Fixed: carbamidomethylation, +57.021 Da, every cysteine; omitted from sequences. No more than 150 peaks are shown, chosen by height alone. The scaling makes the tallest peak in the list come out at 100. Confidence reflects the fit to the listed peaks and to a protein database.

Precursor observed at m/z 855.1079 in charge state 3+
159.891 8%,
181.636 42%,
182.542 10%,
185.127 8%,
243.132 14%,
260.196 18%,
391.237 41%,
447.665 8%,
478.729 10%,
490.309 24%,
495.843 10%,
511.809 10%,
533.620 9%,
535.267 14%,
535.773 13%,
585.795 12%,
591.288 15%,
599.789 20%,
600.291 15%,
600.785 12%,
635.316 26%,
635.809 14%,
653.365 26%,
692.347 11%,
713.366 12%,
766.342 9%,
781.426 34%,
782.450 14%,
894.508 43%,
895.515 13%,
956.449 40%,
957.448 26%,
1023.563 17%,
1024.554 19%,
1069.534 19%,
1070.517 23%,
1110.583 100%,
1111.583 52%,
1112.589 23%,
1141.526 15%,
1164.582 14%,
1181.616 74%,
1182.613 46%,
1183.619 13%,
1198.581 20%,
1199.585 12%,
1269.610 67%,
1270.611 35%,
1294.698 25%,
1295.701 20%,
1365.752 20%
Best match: KPMNEIENLEALASEIQYVMLK (confident, 99%)
Modifications: none
Formula: C113H187N27O36S2
Error: -2.1 ppm
Explained intensity: 81%
Source protein: Vacuolar transporter chaperone complex subunit 4 (VTC4, P47075)
Organism: Saccharomyces cerevisiae
Observed mass: 2562.302 Da
Annotation: 185.127 int. AL, 243.132 int. EI, 260.196 y_2, 391.237 y_3, 478.729 b_8++, 490.309 y_4, 535.267 b_9++, 535.773 b_9++ M+1, 591.288 b_10-NH3++, 599.789 b_10++, 600.291 b_10++ M+1, 635.316 b_11++, 653.365 y_5, 713.366 b_6, 781.426 y_6, 894.508 y_7, 895.515 y_7 M+1, 956.449 b_8, 957.448 b_8 M+1, 1023.563 y_8, 1069.534 b_9, 1110.583 y_9, 1111.583 y_9 M+1, 1112.589 y_9 M+2, 1164.582 y_10-NH3, 1181.616 y_10, 1182.613 y_10 M+1, 1183.619 y_10 M+2, 1198.581 b_10, 1199.585 b_10 M+1, 1269.610 b_11, 1270.611 b_11 M+1, 1294.698 y_11, 1295.701 y_11 M+1, 1365.752 y_12

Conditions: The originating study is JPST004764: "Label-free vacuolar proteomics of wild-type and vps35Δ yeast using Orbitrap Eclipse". Organism of origin: Saccharomyces cerevisiae. The sample: strain: BY4741; material: isolated vacuoles; genotype: vps35 deletion; time: stationary phase. The proteins had been digested by trypsin. The measurements used Orbitrap Eclipse as the mass spectrometer and HCD for fragmentation.